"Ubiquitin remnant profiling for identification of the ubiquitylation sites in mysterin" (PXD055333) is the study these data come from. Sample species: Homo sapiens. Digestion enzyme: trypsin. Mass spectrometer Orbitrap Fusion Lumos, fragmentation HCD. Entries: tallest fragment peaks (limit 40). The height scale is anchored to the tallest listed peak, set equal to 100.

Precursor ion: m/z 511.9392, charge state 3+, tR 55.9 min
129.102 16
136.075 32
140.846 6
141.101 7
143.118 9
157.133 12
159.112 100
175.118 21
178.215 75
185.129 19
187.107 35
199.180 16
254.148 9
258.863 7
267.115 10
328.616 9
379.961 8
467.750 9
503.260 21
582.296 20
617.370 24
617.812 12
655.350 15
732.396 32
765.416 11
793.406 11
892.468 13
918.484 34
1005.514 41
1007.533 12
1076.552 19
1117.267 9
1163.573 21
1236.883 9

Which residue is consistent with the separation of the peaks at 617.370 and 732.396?
They sit 115.026 apart, and that matches aspartate (D) (residue mass 115.027).

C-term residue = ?
R, arginine.

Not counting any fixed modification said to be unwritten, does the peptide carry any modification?
Yes; a diglycine remnant of ubiquitin on K10.

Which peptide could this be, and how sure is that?
SVLASASWDK(+114.04)TVR
Match confidence: high

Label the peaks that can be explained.
157.133 internal LA-CO | 159.112 a2 | 175.118 y1 | 185.129 internal LA | 187.107 b2 | 503.260 y7^2 | 582.296 y9^2 | 617.370 y4 | 617.812 y10^2 | 732.396 y5 | 918.484 y6 | 1005.514 y7 | 1076.552 y8 | 1163.573 y9

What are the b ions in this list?
b2.